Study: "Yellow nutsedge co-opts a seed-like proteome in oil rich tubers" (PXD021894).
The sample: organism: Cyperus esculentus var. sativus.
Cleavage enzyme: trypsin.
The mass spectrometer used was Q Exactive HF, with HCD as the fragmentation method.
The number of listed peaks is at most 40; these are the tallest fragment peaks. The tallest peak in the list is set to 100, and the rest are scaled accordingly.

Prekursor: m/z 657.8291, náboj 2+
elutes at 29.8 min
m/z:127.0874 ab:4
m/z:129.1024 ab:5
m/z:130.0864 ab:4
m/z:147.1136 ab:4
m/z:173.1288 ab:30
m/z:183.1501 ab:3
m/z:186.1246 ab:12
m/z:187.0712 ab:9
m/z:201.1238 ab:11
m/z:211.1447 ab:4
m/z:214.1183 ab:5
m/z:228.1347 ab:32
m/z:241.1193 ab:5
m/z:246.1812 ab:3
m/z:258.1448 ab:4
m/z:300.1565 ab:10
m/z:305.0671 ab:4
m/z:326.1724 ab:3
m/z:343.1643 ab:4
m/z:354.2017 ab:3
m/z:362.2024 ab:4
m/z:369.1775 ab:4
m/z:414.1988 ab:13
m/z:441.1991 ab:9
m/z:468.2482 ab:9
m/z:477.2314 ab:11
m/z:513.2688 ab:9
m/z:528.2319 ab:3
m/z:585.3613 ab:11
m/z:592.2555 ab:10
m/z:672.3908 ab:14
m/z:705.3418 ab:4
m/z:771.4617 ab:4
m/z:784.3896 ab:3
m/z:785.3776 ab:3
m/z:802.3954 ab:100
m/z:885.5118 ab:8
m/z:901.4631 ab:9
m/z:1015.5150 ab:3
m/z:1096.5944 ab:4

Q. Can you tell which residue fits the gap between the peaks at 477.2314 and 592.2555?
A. Peak-to-peak difference 115.0241; matches aspartate (D), residue mass 115.0269.

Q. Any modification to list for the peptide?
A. No, nothing to report.

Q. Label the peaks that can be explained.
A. 147.1136 [y1], 362.2024 [y3], 477.2314 [y4], 592.2555 [y5], 705.3418 [y6], 802.3954 [y7], 901.4631 [y8], 1015.5150 [y9], 187.0712 [b2], 300.1565 [b3], 414.1988 [b4], 513.2688 [b5], 129.1024 [y1-H2O], 130.0864 [y1-NH3], 258.1448 [y2-NH3], 784.3896 [y7-H2O], 785.3776 [y7-NH3], 183.1501 [int PL-CO], 186.1246 [int NV-CO], 211.1447 [int PL], 214.1183 [int NV], 228.1347 [int LN], 326.1724 [int PLD], 343.1643 [int DLN], 441.1991 [int PLDD], 528.2319 [int PLDDS]

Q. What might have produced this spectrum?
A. ADLNVPLDDSQK 0.99

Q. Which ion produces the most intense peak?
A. m/z: 802.3954 | Ion: y7 | Description: the last 7 residues (PLDDSQK), charge 1+